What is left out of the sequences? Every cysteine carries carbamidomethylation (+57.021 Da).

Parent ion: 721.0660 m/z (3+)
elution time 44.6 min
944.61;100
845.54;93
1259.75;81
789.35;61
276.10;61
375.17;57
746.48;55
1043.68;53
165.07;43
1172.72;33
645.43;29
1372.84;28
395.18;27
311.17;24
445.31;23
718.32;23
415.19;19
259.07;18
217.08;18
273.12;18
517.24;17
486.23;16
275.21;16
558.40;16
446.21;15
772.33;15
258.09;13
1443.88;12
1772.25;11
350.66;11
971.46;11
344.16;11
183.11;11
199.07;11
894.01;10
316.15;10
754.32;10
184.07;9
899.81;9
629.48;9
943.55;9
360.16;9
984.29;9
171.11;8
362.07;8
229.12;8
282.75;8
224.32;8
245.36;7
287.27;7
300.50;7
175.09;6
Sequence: M(ox)QVAASNALSEVVVTSLGIKK (very high)
Mods: oxidation on M1
Chemical formula: C93H165N25O31S
Theoretical neutral mass: 2160.1824 Da
Precursor mass error: -2.9 ppm
Explained intensity: 80%
Bond coverage: 16 of 20
Protein: SusC-like TonB-dependent receptor (Fjoh_4559, A5FB67)
Position in protein: 92-112
Taxon: Flavobacterium johnsoniae
Order not fixed by the main ion series: M1-Q2, S6-N7, G18-I19
Peak labels: y9 at 944.61 | y8 at 845.54 | y12 at 1259.75 | b8 at 789.35 | b2 at 276.10 | b3 at 375.17 | y7 at 746.48 | y10 at 1043.68 | y11 at 1172.72 | y6 at 645.43 | y13 at 1372.84 | b3-CH4SO at 311.17 | y4 at 445.31 | b7 at 718.32 | b2-NH3 at 259.07 | SE internal at 217.08 | ASN internal at 273.12 | b5 at 517.24 | y2 at 275.21 | y5 at 558.40 | b4 at 446.21 | b8-NH3 at 772.33 | b2-H2O at 258.09 | y14 at 1443.88 | b10-H2O at 971.46 | AASN internal at 344.16 | SE-H2O internal at 199.07 | y18^2 at 894.01 | SEV internal at 316.15 | y19^2 at 943.55 | VA internal at 171.11 | EV internal at 229.12

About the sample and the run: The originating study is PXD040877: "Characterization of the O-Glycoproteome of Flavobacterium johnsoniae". The biological material was derived from Flavobacterium johnsoniae UW101. Cells fractionated into membrane, soluble and culture fluid; SDS-PAGE, 12 gel bands excised, in-gel trypsin digestion; label-free LC-MS/MS on Orbitrap Fusion Lumos. Conditions of this sample: strain: UW101; extract: SDS-PAGE gel bands, trypsin digest. Proteolysis was carried out with trypsin. The instrument used was Orbitrap Fusion Lumos.